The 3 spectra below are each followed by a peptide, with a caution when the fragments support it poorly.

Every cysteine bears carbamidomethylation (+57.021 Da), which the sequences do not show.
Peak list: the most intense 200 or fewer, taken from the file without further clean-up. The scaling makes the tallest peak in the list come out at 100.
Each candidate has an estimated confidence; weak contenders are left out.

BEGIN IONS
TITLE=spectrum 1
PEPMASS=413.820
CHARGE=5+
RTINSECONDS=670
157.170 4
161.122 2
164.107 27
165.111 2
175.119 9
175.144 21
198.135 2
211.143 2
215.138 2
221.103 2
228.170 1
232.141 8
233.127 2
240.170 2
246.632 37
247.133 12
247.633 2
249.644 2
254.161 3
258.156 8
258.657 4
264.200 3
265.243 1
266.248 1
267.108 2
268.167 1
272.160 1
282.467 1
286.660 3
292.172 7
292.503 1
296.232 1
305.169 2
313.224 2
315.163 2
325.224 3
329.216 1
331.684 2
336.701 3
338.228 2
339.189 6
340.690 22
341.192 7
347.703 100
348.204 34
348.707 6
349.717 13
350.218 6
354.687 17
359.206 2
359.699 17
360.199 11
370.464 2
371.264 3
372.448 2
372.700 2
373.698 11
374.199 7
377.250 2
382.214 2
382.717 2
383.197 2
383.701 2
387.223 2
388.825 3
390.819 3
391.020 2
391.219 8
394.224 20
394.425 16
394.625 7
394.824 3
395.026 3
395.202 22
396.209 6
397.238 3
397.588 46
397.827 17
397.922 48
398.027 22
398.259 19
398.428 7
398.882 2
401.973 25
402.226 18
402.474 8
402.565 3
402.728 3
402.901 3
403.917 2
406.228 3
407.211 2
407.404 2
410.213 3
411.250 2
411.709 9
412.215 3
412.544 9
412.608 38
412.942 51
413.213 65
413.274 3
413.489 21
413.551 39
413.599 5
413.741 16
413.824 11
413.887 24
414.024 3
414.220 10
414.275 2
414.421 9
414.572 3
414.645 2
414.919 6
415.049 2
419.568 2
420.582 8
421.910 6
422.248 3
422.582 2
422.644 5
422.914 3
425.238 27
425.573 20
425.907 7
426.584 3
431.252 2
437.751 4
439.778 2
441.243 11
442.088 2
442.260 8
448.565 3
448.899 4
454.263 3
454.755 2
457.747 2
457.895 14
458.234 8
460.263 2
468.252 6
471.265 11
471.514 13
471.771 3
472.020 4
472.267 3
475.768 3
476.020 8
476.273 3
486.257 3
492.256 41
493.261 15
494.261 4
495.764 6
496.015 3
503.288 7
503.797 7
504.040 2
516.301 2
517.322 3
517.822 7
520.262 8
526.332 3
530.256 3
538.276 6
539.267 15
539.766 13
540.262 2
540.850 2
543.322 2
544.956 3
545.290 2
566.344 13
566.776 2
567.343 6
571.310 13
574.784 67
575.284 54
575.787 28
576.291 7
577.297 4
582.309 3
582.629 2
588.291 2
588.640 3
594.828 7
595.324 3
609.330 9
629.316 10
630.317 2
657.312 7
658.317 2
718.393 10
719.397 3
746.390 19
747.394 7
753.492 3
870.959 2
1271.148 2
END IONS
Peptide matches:
- [Carbamyl]-APPARPVKGAYREHPYGR, probability 90%
Fragment matches: 175.119 y1, 232.141 y2, 395.202 y3, 492.256 y4, 246.632 y4^2, 629.316 y5, 315.163 y5^2, 539.267 y8^2, 574.784 y9^2, 530.256 y8-18^2, 413.824 parent^5, 325.224 PVK internal, 422.248 PPAR internal, 520.262 REHP internal, 247.133 y4^2 isotope, 247.633 y4^2 2nd isotope, 414.024 parent^5 isotope, 493.261 y4 isotope, 494.261 y4 2nd isotope, 539.766 y8^2 isotope, 575.284 y9^2 isotope, 575.787 y9^2 2nd isotope, 576.291 y9^2 3rd isotope, 630.317 y5 isotope

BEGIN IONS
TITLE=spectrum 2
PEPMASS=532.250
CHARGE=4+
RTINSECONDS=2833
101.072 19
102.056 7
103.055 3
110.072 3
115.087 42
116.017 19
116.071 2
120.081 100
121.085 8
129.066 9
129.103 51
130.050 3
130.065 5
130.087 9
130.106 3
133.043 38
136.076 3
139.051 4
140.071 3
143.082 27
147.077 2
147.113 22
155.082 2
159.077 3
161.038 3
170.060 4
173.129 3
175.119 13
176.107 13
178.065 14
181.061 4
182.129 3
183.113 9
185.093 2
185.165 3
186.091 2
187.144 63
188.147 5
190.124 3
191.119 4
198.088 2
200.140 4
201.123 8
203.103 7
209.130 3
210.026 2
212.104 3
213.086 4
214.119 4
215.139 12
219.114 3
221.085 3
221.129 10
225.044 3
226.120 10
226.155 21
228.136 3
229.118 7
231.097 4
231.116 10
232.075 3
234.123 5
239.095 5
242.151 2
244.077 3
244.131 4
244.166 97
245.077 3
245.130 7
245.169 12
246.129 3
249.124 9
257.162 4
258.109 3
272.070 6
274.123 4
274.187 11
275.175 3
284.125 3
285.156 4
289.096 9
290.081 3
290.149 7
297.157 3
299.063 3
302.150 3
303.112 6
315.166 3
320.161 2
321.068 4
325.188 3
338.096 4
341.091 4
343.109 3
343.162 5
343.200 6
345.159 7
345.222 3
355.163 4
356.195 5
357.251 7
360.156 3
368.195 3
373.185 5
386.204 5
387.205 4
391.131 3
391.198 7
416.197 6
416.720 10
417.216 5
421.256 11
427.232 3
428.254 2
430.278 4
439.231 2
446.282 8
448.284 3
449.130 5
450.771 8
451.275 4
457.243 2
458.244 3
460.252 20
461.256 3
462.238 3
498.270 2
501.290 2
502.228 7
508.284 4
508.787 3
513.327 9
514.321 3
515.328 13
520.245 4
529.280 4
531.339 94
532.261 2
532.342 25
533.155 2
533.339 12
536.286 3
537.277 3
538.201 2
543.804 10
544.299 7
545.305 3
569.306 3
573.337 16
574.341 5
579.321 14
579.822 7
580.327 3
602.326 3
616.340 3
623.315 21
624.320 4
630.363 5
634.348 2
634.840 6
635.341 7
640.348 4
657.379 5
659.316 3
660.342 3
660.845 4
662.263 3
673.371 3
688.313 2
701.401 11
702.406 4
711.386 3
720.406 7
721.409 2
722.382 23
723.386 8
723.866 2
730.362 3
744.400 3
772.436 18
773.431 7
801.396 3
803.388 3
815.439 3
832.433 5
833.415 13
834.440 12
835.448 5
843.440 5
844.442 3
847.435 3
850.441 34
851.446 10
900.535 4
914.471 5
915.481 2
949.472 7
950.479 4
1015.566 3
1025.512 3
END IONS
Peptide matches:
- AAFTECCQ[Deamidated]AADKAACLLPK, probability 65%
- AAFTECCQAADKAACLLPK selected as M+1, probability 35%
The 1 Da shift has two readings: isotope or deamidation.
Fragment matches for the first candidate: 147.113 y1, 244.166 y2, 357.251 y3, 630.363 y5, 701.401 y6, 772.436 y7, 900.535 y8, 450.771 y8^2, 1015.566 y9, 508.284 y9^2, 543.804 y10^2, 579.321 y11^2, 143.082 b2, 290.149 b3, 391.198 b4, 520.245 b5, 129.103 y1-18, 130.087 y1-17, 226.155 y2-18, 634.840 y12-18^2, 373.185 b4-18, 502.228 b5-18, 662.263 b6-18, 115.087 a2, 258.109 AAD internal, 302.150 AFT-18 internal, 303.112 AAC internal, 315.166 ADK internal, 320.161 AFT internal, 345.159 ACL internal, 386.204 AADK internal, 387.205 CLL internal, 391.131 TEC internal, 416.197 AACL internal, 458.244 ACLL internal, 538.201 FTEC internal, 102.056 imm E, 120.081 imm F, 133.043 imm C(cam), 121.085 imm F isotope, 245.169 y2 isotope, 451.275 y8^2 isotope, 508.787 y9^2 isotope, 579.822 y11^2 isotope, 580.327 y11^2 2nd isotope, 635.341 y12-18^2 isotope, 702.406 y6 isotope

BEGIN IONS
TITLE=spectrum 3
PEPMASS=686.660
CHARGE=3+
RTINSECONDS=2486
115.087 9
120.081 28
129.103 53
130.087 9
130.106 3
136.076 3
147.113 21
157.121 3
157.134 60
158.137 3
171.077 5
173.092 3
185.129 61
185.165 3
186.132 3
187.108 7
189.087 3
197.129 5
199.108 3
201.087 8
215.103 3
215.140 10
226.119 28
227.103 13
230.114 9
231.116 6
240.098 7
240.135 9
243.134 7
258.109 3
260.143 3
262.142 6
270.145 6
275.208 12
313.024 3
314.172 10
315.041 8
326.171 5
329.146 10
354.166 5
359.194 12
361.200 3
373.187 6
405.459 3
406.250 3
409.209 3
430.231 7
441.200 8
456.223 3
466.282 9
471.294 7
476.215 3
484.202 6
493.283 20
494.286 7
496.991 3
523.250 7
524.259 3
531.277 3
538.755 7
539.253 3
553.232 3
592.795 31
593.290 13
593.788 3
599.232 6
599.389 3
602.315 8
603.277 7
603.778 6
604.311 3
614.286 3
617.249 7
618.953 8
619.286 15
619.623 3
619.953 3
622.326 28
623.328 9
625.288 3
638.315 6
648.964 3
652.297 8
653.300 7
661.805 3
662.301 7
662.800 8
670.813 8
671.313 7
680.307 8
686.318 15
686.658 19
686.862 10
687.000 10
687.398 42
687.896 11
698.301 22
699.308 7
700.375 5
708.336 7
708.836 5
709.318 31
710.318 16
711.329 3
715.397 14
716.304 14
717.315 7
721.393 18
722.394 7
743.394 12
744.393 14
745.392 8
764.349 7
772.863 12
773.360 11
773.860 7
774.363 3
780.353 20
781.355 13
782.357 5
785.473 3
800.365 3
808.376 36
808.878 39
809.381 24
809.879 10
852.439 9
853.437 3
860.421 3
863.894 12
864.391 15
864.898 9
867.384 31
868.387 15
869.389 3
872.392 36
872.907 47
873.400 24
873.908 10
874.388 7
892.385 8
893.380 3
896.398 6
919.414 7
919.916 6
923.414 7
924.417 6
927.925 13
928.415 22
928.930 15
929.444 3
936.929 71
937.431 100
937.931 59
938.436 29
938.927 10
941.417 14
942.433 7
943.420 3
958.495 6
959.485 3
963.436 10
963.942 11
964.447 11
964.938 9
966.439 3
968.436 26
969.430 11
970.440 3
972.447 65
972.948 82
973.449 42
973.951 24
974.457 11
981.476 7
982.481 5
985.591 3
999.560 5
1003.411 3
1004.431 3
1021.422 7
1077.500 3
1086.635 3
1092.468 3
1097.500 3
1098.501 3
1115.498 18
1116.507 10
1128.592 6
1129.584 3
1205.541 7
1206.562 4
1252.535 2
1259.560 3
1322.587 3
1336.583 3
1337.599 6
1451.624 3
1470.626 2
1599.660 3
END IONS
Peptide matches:
- LAEQAERYDEMVESMKK selected as M+1, probability 90%
Fragment matches: 147.113 y1, 275.208 y2, 406.250 y3, 493.283 y4, 622.326 y5, 721.393 y6, 361.200 y6^2, 852.439 y7, 981.476 y8, 1259.560 y10, 708.336 y11^2, 772.863 y12^2, 808.376 y13^2, 936.929 y15^2, 972.447 y16^2, 185.129 b2, 314.172 b3, 538.755 b9^2, 1205.541 b10, 603.277 b10^2, 1336.583 b11, 129.103 y1-18, 130.087 y1-17, 604.311 y5-18, 764.349 y12-17^2, 863.894 y14-17^2, 927.925 y15-18^2, 928.415 y15-17^2, 963.436 y16-18^2, 625.288 b6-17, 157.134 a2, 173.092 AE-28 internal, 201.087 AE internal, 230.114 EQ-28 internal, 231.116 MV internal, 240.098 EQ-18 internal, 258.109 EQ internal, 260.143 MK internal, 329.146 AEQ internal, 476.215 ESMK internal, 136.076 imm Y, 130.106 y1-18 isotope, 158.137 a2 isotope, 186.132 b2 isotope, 494.286 y4 isotope, 539.253 b9^2 isotope, 603.778 b10^2 isotope, 623.328 y5 isotope, 708.836 y11^2 isotope, 722.394 y6 isotope, 773.360 y12^2 isotope, 773.860 y12^2 2nd isotope, 774.363 y12^2 3rd isotope, 808.878 y13^2 isotope, 809.381 y13^2 2nd isotope, 809.879 y13^2 3rd isotope, 853.437 y7 isotope, 864.391 y14-17^2 isotope, 864.898 y14-17^2 2nd isotope, 937.431 y15^2 isotope, 937.931 y15^2 2nd isotope, 938.436 y15^2 3rd isotope, 963.942 y16-18^2 isotope, 964.447 y16-18^2 2nd isotope, 972.948 y16^2 isotope, 973.449 y16^2 2nd isotope, 973.951 y16^2 3rd isotope, 982.481 y8 isotope

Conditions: Species sampled: Homo sapiens. The proteins had been digested by trypsin. Ion dissociation was performed by HCD.